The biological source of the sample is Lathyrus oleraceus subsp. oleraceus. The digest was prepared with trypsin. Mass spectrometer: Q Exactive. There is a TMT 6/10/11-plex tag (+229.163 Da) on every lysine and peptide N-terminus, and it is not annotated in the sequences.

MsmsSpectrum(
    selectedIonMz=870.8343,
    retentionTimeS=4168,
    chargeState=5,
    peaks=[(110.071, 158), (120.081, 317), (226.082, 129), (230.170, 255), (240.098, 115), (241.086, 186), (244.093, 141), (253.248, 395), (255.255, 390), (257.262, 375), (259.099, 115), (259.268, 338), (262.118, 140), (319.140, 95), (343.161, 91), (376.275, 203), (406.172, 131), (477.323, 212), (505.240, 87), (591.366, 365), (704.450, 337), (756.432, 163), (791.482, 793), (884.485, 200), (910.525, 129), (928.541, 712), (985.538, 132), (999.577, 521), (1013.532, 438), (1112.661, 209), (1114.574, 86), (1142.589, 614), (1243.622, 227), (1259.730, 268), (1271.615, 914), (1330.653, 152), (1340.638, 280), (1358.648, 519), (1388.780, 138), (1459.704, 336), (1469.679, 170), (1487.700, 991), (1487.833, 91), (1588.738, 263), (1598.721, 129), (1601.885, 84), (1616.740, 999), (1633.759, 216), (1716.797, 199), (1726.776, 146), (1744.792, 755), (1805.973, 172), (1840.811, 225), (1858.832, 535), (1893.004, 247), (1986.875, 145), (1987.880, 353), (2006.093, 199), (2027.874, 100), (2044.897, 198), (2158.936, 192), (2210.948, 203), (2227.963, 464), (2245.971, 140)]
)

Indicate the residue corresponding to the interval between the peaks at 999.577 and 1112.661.
With a residue mass of 113.084, leucine or isoleucine (L/I) matches the gap of 113.084.

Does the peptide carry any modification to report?
Negative.

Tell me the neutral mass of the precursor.
The calculation (m/z − 1.00728) × 5 returns 4349.135 Da.

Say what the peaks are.
376.275 → y1
477.323 → y2
591.366 → y3
704.450 → y4
791.482 → y5
928.541 → y6
999.577 → y7
1112.661 → y8
1259.730 → y9
1388.780 → y10
1487.833 → y11
1601.885 → y12
1805.973 → y14
1893.004 → y15
2006.093 → y16
756.432 → b5
884.485 → b6
1013.532 → b7
1271.615 → b9
1358.648 → b10
1487.700 → b11
1616.740 → b12
1744.792 → b13
1858.832 → b14
1987.880 → b15
2044.897 → b16
2158.936 → b17
2245.971 → b18
910.525 → y6-H2O
1340.638 → b10-H2O
1469.679 → b11-H2O
1598.721 → b12-H2O
1726.776 → b13-H2O
1840.811 → b14-H2O
2027.874 → b16-NH3
2227.963 → b18-H2O
985.538 → a7
1243.622 → a9
1330.653 → a10
1459.704 → a11
1588.738 → a12
1716.797 → a13
226.082 → internal NE-H2O
244.093 → internal NE
262.118 → internal FN
319.140 → internal GFN
343.161 → internal NVE
406.172 → internal SGFN
110.071 → imm. H
120.081 → imm. F
230.170 → whole tag

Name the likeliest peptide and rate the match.
1. RGGQQQEEESEEQNEGNSVLSGFNVEFLAHSLNTK (99%)

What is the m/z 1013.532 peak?
m/z 1013.532: b7, the first 7 residues (RGGQQQE), charge 1+.

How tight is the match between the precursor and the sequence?
The theoretical m/z is 870.8313, which gives an error of +3.4 ppm.